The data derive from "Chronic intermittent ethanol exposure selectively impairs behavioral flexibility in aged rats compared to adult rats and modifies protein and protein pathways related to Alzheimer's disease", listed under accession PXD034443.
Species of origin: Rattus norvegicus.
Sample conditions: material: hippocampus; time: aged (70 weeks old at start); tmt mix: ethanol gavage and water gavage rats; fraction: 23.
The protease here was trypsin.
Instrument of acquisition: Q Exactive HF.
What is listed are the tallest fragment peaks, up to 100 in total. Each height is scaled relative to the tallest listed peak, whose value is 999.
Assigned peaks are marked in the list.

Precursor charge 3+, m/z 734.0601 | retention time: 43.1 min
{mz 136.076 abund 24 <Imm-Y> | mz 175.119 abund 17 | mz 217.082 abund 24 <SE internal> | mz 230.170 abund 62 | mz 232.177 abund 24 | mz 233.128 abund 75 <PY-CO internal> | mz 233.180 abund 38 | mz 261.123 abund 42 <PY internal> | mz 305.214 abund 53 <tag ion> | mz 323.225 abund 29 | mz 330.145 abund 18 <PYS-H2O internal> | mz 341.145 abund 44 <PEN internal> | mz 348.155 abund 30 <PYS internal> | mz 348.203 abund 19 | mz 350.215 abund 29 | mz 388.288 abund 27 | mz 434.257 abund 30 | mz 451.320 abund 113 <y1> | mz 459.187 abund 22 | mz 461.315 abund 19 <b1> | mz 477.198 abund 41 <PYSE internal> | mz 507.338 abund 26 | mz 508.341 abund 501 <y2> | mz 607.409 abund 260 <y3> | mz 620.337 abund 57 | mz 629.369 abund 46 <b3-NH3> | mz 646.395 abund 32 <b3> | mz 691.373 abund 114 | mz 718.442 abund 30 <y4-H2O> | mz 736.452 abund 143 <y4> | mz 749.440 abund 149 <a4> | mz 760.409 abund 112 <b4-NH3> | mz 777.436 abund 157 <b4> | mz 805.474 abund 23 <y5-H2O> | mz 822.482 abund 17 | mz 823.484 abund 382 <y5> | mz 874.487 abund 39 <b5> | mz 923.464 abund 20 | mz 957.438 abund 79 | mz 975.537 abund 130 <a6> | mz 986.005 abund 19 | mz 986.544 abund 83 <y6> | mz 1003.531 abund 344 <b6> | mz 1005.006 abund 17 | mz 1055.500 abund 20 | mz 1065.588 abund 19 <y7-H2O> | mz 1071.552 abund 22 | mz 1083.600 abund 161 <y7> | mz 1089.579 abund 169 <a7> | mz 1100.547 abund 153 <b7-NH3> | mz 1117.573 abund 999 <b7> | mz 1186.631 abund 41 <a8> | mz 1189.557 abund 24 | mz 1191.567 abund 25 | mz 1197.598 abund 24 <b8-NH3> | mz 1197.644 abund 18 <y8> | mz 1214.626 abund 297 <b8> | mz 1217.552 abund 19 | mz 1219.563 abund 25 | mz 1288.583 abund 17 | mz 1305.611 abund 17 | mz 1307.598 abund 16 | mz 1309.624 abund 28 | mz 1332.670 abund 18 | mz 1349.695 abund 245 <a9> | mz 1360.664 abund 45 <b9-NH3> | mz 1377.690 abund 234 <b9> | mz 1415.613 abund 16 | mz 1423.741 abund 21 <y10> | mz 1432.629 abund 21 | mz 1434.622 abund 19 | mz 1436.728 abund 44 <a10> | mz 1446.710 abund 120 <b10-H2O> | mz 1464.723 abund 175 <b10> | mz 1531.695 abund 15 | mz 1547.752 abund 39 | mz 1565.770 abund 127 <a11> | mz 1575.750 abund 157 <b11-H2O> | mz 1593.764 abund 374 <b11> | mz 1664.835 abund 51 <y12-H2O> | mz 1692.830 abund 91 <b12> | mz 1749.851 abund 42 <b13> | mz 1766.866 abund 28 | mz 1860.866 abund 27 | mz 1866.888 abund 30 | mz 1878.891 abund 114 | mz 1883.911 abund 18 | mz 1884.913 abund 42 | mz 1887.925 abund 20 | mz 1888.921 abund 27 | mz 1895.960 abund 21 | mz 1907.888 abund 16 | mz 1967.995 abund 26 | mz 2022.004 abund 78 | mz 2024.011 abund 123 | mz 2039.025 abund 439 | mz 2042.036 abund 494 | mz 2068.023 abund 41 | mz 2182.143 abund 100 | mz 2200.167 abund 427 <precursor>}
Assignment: [TMTpro]-RGQMPENPYSEVGK[TMTpro] (secure, 99%)
Mods: a TMTpro tag on the N-terminus and a TMTpro tag on K14 | Formula: C83[13C]14H156N22[15N]4O29S | Calculated monoisotopic mass: 2199.1603 Da | Mass error: -0.8 ppm | Cleavages seen: 12 of 13 | Precursor neutral mass: 2199.158 Da | Order not shown by the fragments: G2-Q3